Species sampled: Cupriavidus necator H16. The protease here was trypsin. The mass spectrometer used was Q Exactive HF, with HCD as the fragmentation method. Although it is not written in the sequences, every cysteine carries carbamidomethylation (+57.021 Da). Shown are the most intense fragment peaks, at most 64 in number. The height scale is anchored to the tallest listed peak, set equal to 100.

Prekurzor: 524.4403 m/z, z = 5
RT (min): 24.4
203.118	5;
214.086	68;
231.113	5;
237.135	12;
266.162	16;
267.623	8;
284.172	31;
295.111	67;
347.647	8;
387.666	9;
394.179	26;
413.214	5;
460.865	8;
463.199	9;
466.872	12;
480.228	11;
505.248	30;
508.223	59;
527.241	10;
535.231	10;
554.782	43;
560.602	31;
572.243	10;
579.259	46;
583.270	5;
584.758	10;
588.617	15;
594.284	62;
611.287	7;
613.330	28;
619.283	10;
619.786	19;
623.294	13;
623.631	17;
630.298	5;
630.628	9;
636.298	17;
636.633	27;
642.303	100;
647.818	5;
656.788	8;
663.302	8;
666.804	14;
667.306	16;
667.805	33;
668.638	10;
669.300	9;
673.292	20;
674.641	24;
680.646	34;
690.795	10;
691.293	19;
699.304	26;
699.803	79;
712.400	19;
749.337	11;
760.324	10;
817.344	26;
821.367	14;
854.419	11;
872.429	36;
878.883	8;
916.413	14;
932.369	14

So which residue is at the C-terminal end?
Lysine (K).

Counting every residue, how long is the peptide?
Residues: 23.

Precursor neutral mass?
2617.165 Da = 5 × (m/z − 1.00728).

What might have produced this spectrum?
#1 FM(+15.99)VNADGSTGERNDVHCVSIEHK [0.99]

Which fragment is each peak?
284.172 = y2; 413.214 = y3; 613.330 = y5; 712.400 = y6; 872.429 = y7; 505.248 = y8++; 554.782 = y9++; 560.602 = y14+++; 594.284 = y15+++; 623.294 = y16+++; 642.303 = y17+++; 680.646 = y18+++; 295.111 = b2; 394.179 = b3; 508.223 = b4; 579.259 = b5; 266.162 = y2-H2O; 854.419 = y7-H2O; 231.113 = b2-CH4SO; 480.228 = a4; 237.135 = internal VH; 623.631 = y16+++ iso1